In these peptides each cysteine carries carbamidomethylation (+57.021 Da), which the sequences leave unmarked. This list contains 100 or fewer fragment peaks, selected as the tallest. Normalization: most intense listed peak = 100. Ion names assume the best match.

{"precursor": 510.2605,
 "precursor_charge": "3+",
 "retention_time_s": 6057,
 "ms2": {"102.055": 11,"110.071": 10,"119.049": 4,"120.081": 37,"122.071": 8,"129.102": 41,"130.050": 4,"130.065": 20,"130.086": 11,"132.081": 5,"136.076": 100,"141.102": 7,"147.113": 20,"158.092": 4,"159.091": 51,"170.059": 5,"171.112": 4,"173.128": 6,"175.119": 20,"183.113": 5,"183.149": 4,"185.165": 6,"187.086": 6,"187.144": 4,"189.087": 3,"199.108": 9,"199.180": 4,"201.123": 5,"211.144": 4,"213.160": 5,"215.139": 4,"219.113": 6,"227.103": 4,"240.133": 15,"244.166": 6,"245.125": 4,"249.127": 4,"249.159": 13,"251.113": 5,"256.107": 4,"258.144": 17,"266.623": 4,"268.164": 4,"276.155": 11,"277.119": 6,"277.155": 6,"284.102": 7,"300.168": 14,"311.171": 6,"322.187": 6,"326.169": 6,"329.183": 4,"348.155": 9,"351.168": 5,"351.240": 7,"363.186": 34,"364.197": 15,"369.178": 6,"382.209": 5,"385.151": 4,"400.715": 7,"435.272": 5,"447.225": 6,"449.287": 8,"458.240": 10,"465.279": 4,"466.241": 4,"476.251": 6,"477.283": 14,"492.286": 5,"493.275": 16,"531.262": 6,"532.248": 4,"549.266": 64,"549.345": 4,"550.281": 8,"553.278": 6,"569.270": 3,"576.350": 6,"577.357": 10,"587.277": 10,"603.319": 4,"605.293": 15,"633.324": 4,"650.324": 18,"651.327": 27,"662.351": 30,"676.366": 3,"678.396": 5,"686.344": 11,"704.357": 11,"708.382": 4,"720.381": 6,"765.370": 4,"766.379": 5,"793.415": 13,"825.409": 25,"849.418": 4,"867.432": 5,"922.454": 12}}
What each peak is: 136.08 [Imm-Y], 549.27 [y4], 159.09 [Imm-W], 129.10 [y1-H2O], 120.08 [Imm-F], 363.19 [y3], 662.35 [y5], 825.41 [y6], 147.11 [y1], 258.14 [b2], 240.13 [b2-H2O], 605.29 [b5], 300.17 [int(IW)], 249.16 [int(YI-CO)], 276.16 [y2], 686.34 [b6-H2O], 102.06 [a1], 704.36 [b6], 130.09 [y1-NH3], 458.24 [b4-H2O], 587.28 [b5-H2O], 348.16 [int(AFE)], 531.26 [y4-H2O], 219.11 [int(AF)], 277.12 [int(FE)], 277.16 [int(YI)], 311.17 [b3-H2O], 476.25 [b4], 447.23 [int(AFEV)], 867.43 [b7], 532.25 [y4-NH3], 266.62 [y4-NH3^2+], 329.18 [b3], 849.42 [b7-H2O], 676.37 [a6]
Potential peptides: {"EKAFEVYIWSEK": "99%"}
Modified residues: none; Elemental formula: C73H105N15O21; Monoisotopic mass: 1527.7609 Da; Precursor error: -0.8 ppm; Backbone bonds with an ion: 10 of 11; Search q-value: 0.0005; Protein: Intercellular adhesion molecule 2 (Icam2, P35330); Location: 22-33; Taxon: Mus musculus; Observed mass: 1527.760 Da; Order taken from the database: E1-K2

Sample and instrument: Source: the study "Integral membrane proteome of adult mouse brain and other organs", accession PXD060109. Species: Mus musculus. Sample conditions: genotype: wild type; material: intestine; extract: integral membrane fraction (carbonate-extracted); time: adult. For digestion, trypsin was used.